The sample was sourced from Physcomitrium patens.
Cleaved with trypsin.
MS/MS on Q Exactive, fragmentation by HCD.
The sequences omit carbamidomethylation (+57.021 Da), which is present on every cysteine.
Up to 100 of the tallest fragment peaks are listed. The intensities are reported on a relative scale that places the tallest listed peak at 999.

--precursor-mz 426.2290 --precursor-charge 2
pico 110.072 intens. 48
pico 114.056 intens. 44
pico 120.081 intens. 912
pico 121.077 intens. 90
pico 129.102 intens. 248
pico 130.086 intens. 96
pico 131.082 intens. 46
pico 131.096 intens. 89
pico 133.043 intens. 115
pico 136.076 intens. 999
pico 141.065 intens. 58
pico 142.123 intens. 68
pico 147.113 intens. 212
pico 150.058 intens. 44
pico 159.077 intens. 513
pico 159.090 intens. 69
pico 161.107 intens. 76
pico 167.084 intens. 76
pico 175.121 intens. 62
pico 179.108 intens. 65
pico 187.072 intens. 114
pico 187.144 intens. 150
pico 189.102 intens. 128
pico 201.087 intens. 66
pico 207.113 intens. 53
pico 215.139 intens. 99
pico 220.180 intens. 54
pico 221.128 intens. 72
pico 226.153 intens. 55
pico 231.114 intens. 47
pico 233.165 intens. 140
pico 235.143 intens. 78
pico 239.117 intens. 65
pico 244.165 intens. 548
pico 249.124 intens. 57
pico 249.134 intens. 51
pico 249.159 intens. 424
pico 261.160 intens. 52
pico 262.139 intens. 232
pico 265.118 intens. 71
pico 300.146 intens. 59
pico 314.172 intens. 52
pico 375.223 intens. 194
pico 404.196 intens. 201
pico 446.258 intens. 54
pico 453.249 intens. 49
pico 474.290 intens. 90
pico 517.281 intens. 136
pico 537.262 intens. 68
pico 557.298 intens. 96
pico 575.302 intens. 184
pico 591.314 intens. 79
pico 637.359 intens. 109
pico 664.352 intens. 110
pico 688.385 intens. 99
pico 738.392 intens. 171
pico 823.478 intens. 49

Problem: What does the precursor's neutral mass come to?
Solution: 850.443 Da, obtained as 2 × (m/z − 1.00728).

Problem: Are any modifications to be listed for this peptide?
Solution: No, there is none to report.

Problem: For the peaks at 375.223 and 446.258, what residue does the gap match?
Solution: That is a gap of 71.035, so it matches alanine (A) (residue mass 71.037).

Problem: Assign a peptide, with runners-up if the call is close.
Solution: YLEALDK (high)

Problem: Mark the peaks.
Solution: {"147.11": "y1", "262.14": "y2", "375.22": "y3", "446.26": "y4", "575.30": "y5", "688.39": "y6", "129.10": "y1-H2O", "130.09": "y1-NH3", "249.16": "a2", "314.17": "internal-LEA", "136.08": "imm Y"}

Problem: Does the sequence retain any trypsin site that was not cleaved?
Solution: No missed sites.

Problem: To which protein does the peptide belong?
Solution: CTLH domain-containing protein (LOC112286580, A0A7I4EJK1), residues 81 to 87; the same sequence is also encoded elsewhere (other genes: 1).